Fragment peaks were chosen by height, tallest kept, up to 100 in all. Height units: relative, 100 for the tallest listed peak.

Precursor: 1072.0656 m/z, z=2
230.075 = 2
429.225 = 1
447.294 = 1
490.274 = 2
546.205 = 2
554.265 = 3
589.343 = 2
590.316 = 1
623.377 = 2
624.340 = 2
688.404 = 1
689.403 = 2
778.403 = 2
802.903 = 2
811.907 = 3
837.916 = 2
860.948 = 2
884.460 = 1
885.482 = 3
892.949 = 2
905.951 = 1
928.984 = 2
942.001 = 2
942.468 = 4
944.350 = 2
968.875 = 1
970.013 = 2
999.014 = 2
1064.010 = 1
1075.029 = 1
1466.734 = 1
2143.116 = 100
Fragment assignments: y5+ 623.377 | y7+ +FD 885.482 | y15++ 884.460 | b5+ 589.343 | b6+ +V 688.404 | b15++ 892.949 | b16++ +V 942.468 | b17++ +I 999.014 | b14-NH3++ 802.903 | p+ 2143.116
Best candidate: VYIVNVNNGERFDTYVIK
How sure: fairly confident, 90%
Other contenders: none
Modifications: none | Error: +2.7 ppm | Matched intensity: 76% | Backbone bonds with an ion: 8 of 17 | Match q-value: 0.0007 | Protein's organism: Chryseobacterium nematophagum | Measured neutral mass: 2142.117 Da | Order not fixed by the main ion series: V1-I3, V4-N5, N7-R11, F12-D13, T14-Y15

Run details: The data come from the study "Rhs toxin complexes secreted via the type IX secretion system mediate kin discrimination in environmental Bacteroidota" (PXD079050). The biological material was derived from Chryseobacterium nematophagum. Sample details: material: culture supernatant (secreted proteins); time: overnight culture; extract: TCA precipitation. The peptides come from proteins digested with trypsin. Analysis was carried out on timsTOF HT.